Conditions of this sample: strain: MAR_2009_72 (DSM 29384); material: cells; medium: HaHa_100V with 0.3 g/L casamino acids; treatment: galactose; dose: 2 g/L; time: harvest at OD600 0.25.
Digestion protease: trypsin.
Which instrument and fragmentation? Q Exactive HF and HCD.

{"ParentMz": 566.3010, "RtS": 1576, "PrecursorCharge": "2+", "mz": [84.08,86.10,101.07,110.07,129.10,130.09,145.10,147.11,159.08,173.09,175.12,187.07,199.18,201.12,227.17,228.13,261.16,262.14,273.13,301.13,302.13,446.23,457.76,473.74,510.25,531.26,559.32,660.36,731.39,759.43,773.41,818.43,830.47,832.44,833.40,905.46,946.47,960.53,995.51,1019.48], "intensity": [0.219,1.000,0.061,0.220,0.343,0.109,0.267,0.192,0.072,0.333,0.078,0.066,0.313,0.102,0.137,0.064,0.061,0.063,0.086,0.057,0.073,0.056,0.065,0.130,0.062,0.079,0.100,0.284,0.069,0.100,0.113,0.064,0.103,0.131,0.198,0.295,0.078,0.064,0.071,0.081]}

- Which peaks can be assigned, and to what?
  K-NH3 immonium 84.08; L/I immonium 86.10; y(1)-H2O 129.10; y(1)-NH3 130.09; a(2) 145.10; y(1) 147.11; b(2) 173.09; internal-VT 201.12; internal-IN 228.13; y(2) 261.16; b(3) 302.13; y(5) 559.32; y(6) 660.36; y(7) 759.43; y(8) 830.47

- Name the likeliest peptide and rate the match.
  TAEAVTNAINK (0.99)

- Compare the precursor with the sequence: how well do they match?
  theoretical_mz=566.3039; error=-5.0 ppm.

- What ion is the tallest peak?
  m/z 86.10, ion L/I immonium, the immonium ion of leucine or isoleucine.

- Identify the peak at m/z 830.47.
  The ion at m/z 830.47 is y(8), corresponding to the last 8 residues (AVTNAINK), charge 1+.

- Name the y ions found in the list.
  y1, y2, y5, y6, y7 and y8.